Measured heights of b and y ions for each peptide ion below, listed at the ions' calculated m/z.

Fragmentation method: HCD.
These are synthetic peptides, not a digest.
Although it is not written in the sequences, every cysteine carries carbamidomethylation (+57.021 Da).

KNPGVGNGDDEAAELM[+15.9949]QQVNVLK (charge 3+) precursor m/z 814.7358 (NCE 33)
147.113	999	y1
260.197	685	y2
359.265	166	y3
473.308	571	y4
496.288	149	b5
572.377	418	y5
700.435	208	y6
828.494	248	y7
975.529	414	y8
1088.613	266	y9
1217.656	179	y10

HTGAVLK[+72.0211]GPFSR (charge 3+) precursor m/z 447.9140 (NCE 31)
175.119	969	y1
239.114	113	b2
253.640	26	y4++
262.151	175	y2
282.150	89	y5++
367.172	192	b4
409.219	184	y3
466.241	467	b5
506.272	375	y4
563.294	999	y5
579.325	381	b6
763.410	200	y6
779.441	50	b7
836.462	5	b8
876.494	8	y7

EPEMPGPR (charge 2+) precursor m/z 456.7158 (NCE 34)
175.119	90	y1
213.627	66	y4++
227.103	45	b2
272.172	37	y2
279.147	20	y5++
329.193	88	y3
356.145	4	b3
392.195	28	y7++
426.246	999	y4
557.286	144	y5
686.329	131	y6
783.382	13	y7

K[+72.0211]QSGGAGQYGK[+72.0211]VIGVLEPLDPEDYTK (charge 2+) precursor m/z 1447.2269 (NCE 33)
147.113	53	y1
329.182	104	b2
411.224	117	y3
526.251	93	y4
658.315	63	b7
752.346	999	y6
867.373	152	y7
1077.510	548	y9
1206.552	179	y10
1206.575	179	b11
1305.643	99	b12
1319.637	112	y11
1475.726	172	y13
1475.749	172	b14
1588.810	120	y14

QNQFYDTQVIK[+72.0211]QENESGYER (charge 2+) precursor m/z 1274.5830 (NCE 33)
175.119	195	y1
243.109	420	b2
304.162	73	y2
371.167	412	b3
467.225	54	y3
518.236	141	b4
524.246	161	y4
611.278	438	y5
681.299	35	b5
740.321	132	y6
796.326	28	b6
854.364	390	y7
897.374	50	b7
983.406	383	y8
1111.465	567	y9
1311.581	999	y10
1424.665	836	y11
1523.734	415	y12
1651.792	138	y13
1752.840	220	y14
1867.867	158	y15

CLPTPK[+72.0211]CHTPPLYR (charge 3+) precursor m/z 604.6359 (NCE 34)
175.119	317	y1
323.190	78	y5++
338.182	83	y2
548.319	109	y4
569.275	21	b5
645.372	999	y5
670.843	47	y10++
746.420	340	y6
769.391	86	b6
883.478	348	y7

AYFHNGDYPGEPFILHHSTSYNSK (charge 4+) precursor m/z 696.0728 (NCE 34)
147.113	263	y1
234.145	331	y2
235.108	39	b2
256.129	136	y4++
348.188	282	y3
403.167	40	b7++
462.215	69	y8++
510.928	153	y13+++
511.251	164	y4
519.235	161	b4
530.744	107	y9++
533.225	57	b9++
572.950	70	y15+++
587.286	106	y10++
598.283	76	y5
605.300	136	y16+++
620.290	46	b16+++
633.278	141	b5
643.828	202	y11++
690.299	49	b6
699.331	164	y6
717.362	157	y12++
765.889	999	y13++
786.363	384	y7
805.326	848	b7
830.410	131	y14++
858.921	313	y15++
907.447	264	y16++
923.422	525	y8
968.390	773	b8
1060.481	403	y9
1122.464	187	b10
1173.565	213	y10
1251.506	105	b11
1286.649	72	y11

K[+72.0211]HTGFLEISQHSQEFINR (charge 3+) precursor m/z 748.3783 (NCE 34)
175.119	290	y1
289.162	77	y2
338.182	999	b2
402.246	47	y3
439.230	88	b3
447.227	54	y7++
496.251	31	b4
515.757	178	y8++
549.314	136	y4
623.302	48	y10++
643.320	47	b5
678.357	138	y5
679.844	59	y11++
756.404	114	b6
806.416	184	y6
847.910	38	b14++
885.446	164	b7
893.448	622	y7
902.952	70	y15++
953.476	216	y16++
998.531	43	b8
1030.506	365	y8
1158.565	91	y9
1213.621	85	b10
1245.597	185	y10
1358.681	113	y11
1487.724	55	y12

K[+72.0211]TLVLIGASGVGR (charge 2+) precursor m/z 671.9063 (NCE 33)
175.119	143	y1
232.140	47	y2
302.171	293	b2
331.209	9	y3
388.230	37	y4
415.248	493	y9++
415.255	493	b3
475.262	77	y5
514.324	156	b4
546.299	112	y6
603.321	853	y7
627.408	59	b5
716.405	704	y8
829.489	999	y9
928.557	485	y10
1041.641	500	y11
1142.689	195	y12

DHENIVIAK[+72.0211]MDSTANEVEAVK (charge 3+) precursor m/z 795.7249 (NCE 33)
147.113	253	y1
246.181	105	y2
253.093	136	b2
317.218	158	y3
354.669	29	b6++
382.136	126	b3
446.261	269	y4
446.730	44	b8++
496.179	371	b4
545.329	170	y5
546.788	53	b9++
609.263	997	b5
674.372	114	y6
708.331	999	b6
788.415	356	y7
821.415	684	b7
859.452	401	y8
892.452	815	b8
960.500	285	y9
1047.532	365	y10
1092.568	350	b9
1162.559	691	y11
1223.609	53	b10
1293.599	460	y12
1338.636	50	b11

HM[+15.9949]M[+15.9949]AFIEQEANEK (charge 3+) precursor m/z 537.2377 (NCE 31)
147.113	999	y1
216.572	103	b3++
252.091	154	b4++
276.155	191	y2
285.102	86	b2
325.625	63	b5++
359.672	8	y6++
432.137	68	b3
461.235	107	y4
503.174	370	b4
554.269	53	y9++
590.278	283	y5
650.242	437	b5
718.337	225	y6
736.823	46	y12++
763.327	159	b6
847.379	143	y7
892.369	47	b7